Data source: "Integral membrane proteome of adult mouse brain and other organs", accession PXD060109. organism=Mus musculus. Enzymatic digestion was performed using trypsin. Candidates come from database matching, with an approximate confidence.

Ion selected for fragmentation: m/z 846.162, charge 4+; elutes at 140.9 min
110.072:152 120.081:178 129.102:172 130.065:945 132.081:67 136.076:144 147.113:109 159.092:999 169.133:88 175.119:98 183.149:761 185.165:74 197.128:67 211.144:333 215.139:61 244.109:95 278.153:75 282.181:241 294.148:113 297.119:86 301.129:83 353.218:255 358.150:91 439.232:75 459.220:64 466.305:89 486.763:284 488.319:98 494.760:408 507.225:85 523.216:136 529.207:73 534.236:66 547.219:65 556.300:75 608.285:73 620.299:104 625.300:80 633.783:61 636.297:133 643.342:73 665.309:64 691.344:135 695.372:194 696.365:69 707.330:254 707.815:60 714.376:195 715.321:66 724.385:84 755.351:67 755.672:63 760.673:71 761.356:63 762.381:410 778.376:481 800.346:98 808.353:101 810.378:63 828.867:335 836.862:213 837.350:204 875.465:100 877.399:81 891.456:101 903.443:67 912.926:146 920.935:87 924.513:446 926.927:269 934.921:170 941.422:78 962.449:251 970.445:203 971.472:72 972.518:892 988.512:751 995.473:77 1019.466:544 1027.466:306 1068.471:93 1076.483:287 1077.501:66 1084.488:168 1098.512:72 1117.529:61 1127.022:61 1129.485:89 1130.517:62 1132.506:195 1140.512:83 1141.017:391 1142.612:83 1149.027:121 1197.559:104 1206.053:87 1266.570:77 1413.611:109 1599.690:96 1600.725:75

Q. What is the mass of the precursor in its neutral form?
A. The m/z less the proton mass (1.00728), all multiplied by 4, is 3380.619 Da.

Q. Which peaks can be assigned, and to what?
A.
| m/z | ion |
|---|---|
| 147.113 | y1 +K |
| 294.148 | y2 +M[Oxidation] |
| 523.216 | y4 +ND |
| 636.297 | y5 +I |
| 707.330 | y6 +A |
| 778.376 | y7 +A |
| 891.456 | y8 +I |
| 988.512 | y9 +P |
| 494.760 | y9(2+) |
| 534.236 | b4 |
| 810.378 | b6 +YL |
| 941.422 | b7 +M |
| 1129.485 | b9 +ST |
| 1266.570 | b10 +H |
| 633.783 | b10(2+) |
| 1413.611 | b11 +F |
| 1599.690 | b12 +W |
| 800.346 | b12(2+) |
| 828.867 | b13(2+) +G |
| 877.399 | b14(2+) +P |
| 926.927 | b15(2+) +V |
| 962.449 | b16(2+) +A |
| 1019.466 | b17(2+) +N |
| 1141.017 | b19(2+) +WG |
| 1197.559 | b20(2+) +L |
| 129.102 | y1-H2O |
| 459.220 | y4-CH4SO |
| 643.342 | y6-CH4SO |
| 714.376 | y7-CH4SO |
| 761.356 | y7-NH3 |
| 924.513 | y9-CH4SO |
| 971.472 | y9-NH3 |
| 1132.506 | b19-NH3(2+) |
| 282.181 | PIA internal |
| 353.218 | PIAA internal |
| 358.150 | NWG internal |
| 466.305 | PIAAI internal |
| 110.072 | imm(H) |
| 120.081 | imm(F) |
| 136.076 | imm(Y) |
| 159.092 | imm(W) |

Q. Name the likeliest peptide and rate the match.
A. DFRDYLMSTHFWGPVANWGLPIAAINDM[Oxidation]K
ID confidence: 99%

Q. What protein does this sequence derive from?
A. Mitochondrial pyruvate carrier 1 (Mpc1, P63030), residues 17 to 45.

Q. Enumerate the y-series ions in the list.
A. y1, y2, y4, y5, y6, y7, y8 and y9.